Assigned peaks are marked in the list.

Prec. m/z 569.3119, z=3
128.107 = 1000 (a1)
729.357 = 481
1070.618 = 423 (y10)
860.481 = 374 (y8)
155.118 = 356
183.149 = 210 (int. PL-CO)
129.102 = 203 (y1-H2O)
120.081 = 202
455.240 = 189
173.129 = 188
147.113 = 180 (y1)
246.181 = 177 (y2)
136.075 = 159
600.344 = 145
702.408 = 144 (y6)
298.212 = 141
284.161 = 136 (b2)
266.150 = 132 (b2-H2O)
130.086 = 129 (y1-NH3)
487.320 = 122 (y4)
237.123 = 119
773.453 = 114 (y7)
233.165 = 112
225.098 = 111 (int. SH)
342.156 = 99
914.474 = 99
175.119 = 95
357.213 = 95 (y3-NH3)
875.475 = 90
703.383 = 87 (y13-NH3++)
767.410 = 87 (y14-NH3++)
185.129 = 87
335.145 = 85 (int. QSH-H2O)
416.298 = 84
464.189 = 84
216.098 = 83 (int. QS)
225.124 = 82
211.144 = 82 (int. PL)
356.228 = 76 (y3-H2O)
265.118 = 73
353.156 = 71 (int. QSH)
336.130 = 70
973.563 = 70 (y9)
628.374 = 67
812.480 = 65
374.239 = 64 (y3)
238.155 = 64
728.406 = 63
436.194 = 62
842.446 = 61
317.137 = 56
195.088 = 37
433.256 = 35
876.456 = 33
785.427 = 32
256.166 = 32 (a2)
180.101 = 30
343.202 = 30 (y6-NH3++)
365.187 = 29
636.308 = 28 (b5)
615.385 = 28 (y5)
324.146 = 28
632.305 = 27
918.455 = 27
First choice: (ac)-LQQSHPLSASQIQVK, probability 0.90
Modifications: acetylation on the N-terminus
Bond coverage: 11 of 14
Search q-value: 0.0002
Protein: Spectrin alpha chain, non-erythrocytic 1 (Sptan1, P16546)
Organism: Mus musculus
Order not shown by the fragments: L1-Q2, Q3-H5

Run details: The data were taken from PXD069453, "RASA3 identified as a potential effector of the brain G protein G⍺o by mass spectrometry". The sample was obtained from Mus musculus. The sample: material: whole brain lysate immunoprecipitate; treatment: control IgG IP; extract: gel plug in-gel tryptic digest. The sample was digested using trypsin. Setup: Q Exactive Plus, HCD.